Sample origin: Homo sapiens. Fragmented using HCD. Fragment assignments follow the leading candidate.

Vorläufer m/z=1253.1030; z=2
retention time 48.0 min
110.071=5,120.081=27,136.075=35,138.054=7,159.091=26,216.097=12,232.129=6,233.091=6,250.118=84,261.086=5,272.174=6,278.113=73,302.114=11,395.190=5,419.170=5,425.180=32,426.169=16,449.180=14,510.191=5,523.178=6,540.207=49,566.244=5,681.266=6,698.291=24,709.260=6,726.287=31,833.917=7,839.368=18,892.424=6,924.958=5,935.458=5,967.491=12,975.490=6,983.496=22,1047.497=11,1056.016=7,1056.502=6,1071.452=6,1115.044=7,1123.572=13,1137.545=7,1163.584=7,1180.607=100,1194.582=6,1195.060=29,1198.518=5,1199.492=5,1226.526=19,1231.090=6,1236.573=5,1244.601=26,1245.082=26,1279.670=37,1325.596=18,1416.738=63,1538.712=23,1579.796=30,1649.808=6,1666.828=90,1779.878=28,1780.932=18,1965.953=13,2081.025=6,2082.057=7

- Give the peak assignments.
  110.071,Imm-H
120.081,Imm-F
136.075,Imm-Y
159.091,Imm-W
216.097,int. SQ
232.129,y2
250.118,a2
261.086,b2-NH3
278.113,b2
302.114,int. DW
395.190,y3
425.180,b3
449.180,int. FDW
523.178,b4-NH3
540.207,b4
698.291,a5
709.260,b5-NH3
726.287,b5
833.917,y14++
839.368,b6
967.491,y8
983.496,y16++
1047.497,b17-NH3++
1056.016,b17++
1071.452,b8-H2O
1123.572,y9
1137.545,b18++
1163.584,y10-NH3
1180.607,y10
1226.526,b9
1244.601,precursor-NH3++
1279.670,y11
1325.596,b10
1416.738,y12
1538.712,b12
1579.796,y13
1649.808,y14-NH3
1666.828,y14
2081.025,y17

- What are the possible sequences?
  NYFDWISYHVGRPFISQYNV, probability 0.99

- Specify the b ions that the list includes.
  b2, b3, b4, b5, b6, b9, b10, b12, b17 and b18.

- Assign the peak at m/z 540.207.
  The ion observed at m/z 540.207 is b4. It represents the first 4 residues (NYFD), charge 1+.

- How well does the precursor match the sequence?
  Using the theoretical m/z of 1253.1029, one obtains an error of 0.0 ppm.

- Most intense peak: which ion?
  m/z 1180.607 is labelled y10, which refers to the last 10 residues (GRPFISQYNV), charge 1+.